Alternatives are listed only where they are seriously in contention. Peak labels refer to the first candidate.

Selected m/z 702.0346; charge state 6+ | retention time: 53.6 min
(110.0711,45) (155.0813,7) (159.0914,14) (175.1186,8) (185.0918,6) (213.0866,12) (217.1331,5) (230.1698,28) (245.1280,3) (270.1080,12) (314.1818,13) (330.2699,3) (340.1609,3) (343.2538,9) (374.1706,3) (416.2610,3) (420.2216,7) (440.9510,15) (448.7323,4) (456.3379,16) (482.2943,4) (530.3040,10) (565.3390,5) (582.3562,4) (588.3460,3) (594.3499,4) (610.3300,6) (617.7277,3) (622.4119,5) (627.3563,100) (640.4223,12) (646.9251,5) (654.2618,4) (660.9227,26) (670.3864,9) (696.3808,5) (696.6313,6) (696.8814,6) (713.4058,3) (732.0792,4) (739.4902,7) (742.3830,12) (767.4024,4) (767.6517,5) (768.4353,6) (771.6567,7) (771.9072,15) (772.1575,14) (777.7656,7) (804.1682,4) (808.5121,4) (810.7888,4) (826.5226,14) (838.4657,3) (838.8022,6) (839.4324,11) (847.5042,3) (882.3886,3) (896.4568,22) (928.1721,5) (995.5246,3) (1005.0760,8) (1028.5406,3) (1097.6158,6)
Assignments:
y1 +R	175.1186
y3 +QL	416.2610
y4 +N	530.3040
y5 +P	627.3563
y5++	314.1818
y6 +D	742.3830
y7 +P	839.4324
y7++	420.2216
y8 +G	896.4568
y8++	448.7323
y9 +V	995.5246
b1 +(tmt)-I	343.2538
b2 +L	456.3379
b4 +PS	640.4223
b5 +V	739.4902
b6 +S	826.5226
b7++ +H	482.2943
b8++ +K(tmt)	660.9227
b8+++	440.9510
b11++ +PFE	847.5042
b11+++	565.3390
b12+++ +S	594.3499
b14++ +ID	1005.0760
b14+++	670.3864
b16++ +QG	1097.6158
b16+++	732.0792
b17+++ +H	777.7656
b18+++ +V	810.7888
b21+++ +THN	928.1721
b23+++ +WD	1028.5406
y5-NH3	610.3300
b4-H2O	622.4119
b6-H2O	808.5121
GP internal	155.0813
PS internal	185.0918
PD internal	213.0866
PF-CO internal	217.1331
PF internal	245.1280
GPD internal	270.1080
PNQ internal	340.1609
PFE internal	374.1706
SHK(tmt) internal	582.3562
imm H	110.0711
imm W	159.0914
whole tag	230.1698
Best hit: (tmt)-ILPSVSHK(tmt)PFESIDQGHVTHNWDEVGPDPNQLR (99%)
Modifications: a TMT 6/10/11-plex tag on the N-terminus and a TMT 6/10/11-plex tag on K8 | Monoisotopic mass: 4206.1652 Da | Mass error: -0.3 ppm | Matched intensity: 83% | Cleavages seen: 23 of 32 | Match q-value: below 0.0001 | Organism: Mus musculus

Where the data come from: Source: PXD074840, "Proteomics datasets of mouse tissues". The material is from Mus musculus. Sample details: strain: C57BL/6N; sex: male and female mixed in TMT set. Protease: trypsin. Mass spectrometer: Orbitrap Exploris 240. Fragmentation method: HCD.